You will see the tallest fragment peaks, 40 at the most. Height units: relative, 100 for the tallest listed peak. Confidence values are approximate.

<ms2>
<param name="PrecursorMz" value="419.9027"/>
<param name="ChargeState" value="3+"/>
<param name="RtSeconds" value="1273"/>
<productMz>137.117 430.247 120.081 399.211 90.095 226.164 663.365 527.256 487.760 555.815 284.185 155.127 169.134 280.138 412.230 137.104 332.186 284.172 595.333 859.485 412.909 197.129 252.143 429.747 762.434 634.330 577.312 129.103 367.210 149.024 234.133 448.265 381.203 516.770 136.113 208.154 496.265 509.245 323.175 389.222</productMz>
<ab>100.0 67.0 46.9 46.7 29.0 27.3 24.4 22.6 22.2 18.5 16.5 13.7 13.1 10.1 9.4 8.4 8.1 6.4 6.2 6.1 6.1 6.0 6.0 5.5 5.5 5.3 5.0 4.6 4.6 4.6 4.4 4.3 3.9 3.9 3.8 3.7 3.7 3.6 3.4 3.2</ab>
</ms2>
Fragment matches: 155.127 y1 +K(+8.01) | 226.164 y2 +A | 412.230 y4 +GE | 527.256 y5 +D | 663.365 y6 +K(+8.01) | 332.186 y6++ | 762.434 y7 +V | 859.485 y8 +P | 430.247 y8++ | 487.760 y9++ +D | 555.815 y10++ +K(+8.01) | 284.185 b2 +FK(+8.01) | 399.211 b3 +D | 496.265 b4 +P | 595.333 b5 +V | 516.770 b9++ | 137.117 y1-H2O | 208.154 y2-H2O | 509.245 y5-H2O | 381.203 b3-H2O | 169.134 internal PV-CO | 197.129 internal PV | 252.143 internal K(+8.01)D | 448.265 internal K(+8.01)DPV | 634.330 internal PVK(+8.01)DGE | 120.081 Imm-F
Sequence: FK(+8.01)DPVK(+8.01)DGEAK(+8.01), probability 99%
PTMs: a heavy SILAC label on K2, a heavy SILAC label on K6 and a heavy SILAC label on K11; Molecular formula: C37[13C]18H88N8[15N]6O18; Theoretical neutral mass: 1256.6827 Da; Error: +2.8 ppm; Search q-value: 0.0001; Protein match: V-type proton ATPase catalytic subunit A isoform 2 (Vha68-2, Q27331); Organism: Drosophila melanogaster; Order taken from the database: G8-E9

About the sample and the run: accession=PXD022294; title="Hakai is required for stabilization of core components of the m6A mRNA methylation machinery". Source organism: Drosophila melanogaster. Sample details: strain: S2R+; material: cells; silac mix: Hakai knockdown (heavy) vs lacZ control knockdown (light), forward. Proteins were subjected to digestion with trypsin. Fragment spectra were generated by HCD and measured on Q Exactive Plus.